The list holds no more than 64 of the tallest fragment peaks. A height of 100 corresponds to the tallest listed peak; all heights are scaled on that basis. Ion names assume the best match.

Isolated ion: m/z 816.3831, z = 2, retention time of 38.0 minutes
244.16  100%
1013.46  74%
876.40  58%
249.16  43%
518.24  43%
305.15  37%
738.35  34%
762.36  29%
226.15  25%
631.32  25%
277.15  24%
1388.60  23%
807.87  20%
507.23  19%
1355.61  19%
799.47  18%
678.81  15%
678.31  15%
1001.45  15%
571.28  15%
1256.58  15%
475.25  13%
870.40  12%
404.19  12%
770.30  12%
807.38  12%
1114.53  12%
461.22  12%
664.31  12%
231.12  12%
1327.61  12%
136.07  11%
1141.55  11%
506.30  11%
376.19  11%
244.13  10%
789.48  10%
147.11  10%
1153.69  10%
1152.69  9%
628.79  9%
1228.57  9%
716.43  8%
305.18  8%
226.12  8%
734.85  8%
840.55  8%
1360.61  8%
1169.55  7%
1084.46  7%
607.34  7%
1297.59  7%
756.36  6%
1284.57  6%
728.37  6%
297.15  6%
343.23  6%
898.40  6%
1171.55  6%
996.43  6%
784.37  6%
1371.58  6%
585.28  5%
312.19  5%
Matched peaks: 147.11 is y1, 244.16 is y2, 404.19 is y3, 461.22 is y4, 518.24 is y5, 631.32 is y6, 762.36 is y7, 876.40 is y8, 1013.46 is y9, 507.23 is y9++, 1141.55 is y10, 571.28 is y10++, 1256.58 is y11, 628.79 is y11++, 1327.61 is y12, 664.31 is y12++, 305.15 is b2, 376.19 is b3, 756.36 is b6, 870.40 is b7, 1001.45 is b8, 1114.53 is b9, 1171.55 is b10, 1228.57 is b11, 1388.60 is b12, 226.15 is y2-H2O, 996.43 is y9-NH3, 738.35 is b6-H2O, 1371.58 is b12-NH3, 277.15 is a2, 728.37 is a6, 1360.61 is a12, 807.38 is p-H2O++, 807.87 is p-NH3++, 244.13 is internal-DK, 136.07 is imm(Y)
Match: [Formyl]-YIADKHNMLGGC[Carbamidomethyl]PK
Confidence in the match: likely
Neutral mass: 1630.752 Da

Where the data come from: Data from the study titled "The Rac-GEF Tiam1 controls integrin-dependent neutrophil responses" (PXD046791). The sample comes from Mus musculus. The sample: material: neutrophils; treatment: fMLP; bait GST-Rac1-G15A; extract: GST-Rac1-G15A pull-down, high-pH reversed-phase fractions. Cleaved with trypsin. For these measurements the instrument was Orbitrap Fusion Lumos and fragmentation was done by HCD.